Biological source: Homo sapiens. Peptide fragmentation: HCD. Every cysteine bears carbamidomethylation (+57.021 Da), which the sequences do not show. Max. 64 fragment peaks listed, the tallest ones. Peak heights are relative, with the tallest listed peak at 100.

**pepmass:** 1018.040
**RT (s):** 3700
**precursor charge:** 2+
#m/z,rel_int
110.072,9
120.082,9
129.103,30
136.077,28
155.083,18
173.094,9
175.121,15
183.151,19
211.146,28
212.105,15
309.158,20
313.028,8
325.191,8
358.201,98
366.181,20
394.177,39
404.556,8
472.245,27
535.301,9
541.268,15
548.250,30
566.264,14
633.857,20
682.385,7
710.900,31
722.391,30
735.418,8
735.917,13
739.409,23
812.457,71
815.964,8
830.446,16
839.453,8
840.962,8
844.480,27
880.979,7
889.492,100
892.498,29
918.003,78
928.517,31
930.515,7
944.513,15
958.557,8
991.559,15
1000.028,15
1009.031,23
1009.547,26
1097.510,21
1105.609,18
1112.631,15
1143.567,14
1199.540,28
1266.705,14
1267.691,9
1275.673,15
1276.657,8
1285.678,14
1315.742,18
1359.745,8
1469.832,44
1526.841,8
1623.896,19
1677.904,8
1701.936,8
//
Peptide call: EAGPGPGPGPLNVGLHLNPLE
Conf.: very strong, 99%
Chemical formula: C91H143N25O28; Backbone bonds with an ion: 14 of 20; Source protein: Testis-specific Y-encoded-like protein 6 (TSPYL6, Q8N831); Position in protein: 186-206; Residues the ladder does not order: E1-A2, P8-G9, P10-L11, G14-L15, H16-L17, P19-L20
Marked peaks: 110.072 [immonium H] | 155.083 [internal-GP] | 173.094 [a(2)] | 183.151 [internal-PL-CO] | 211.146 [internal-PL] | 212.105 [internal-NP] | 309.158 [internal-GPGP] | 325.191 [internal-PLN] | 358.201 [y(3)] | 394.177 [b(5)-H2O] | 472.245 [y(4)] | 548.250 [b(7)-H2O] | 566.264 [b(7)] | 722.391 [y(6)] | 735.418 [y(14) 2+] | 735.917 [y(14) 2+ M+1] | 812.457 [y(16) 2+] | 830.446 [b(18)-H2O 2+] | 839.453 [b(18) 2+] | 840.962 [y(17) 2+] | 880.979 [y(18)-NH3 2+] | 889.492 [y(18) 2+] | 892.498 [y(8)] | 918.003 [y(19) 2+] | 944.513 [b(20) 2+] | 991.559 [y(9)] | 1009.031 [precursor-H2O 2+] | 1009.547 [precursor-NH3 2+] | 1105.609 [y(10)] | 1315.742 [y(12)] | 1469.832 [y(14)] | 1526.841 [y(15)] | 1623.896 [y(16)] | 1677.904 [b(18)]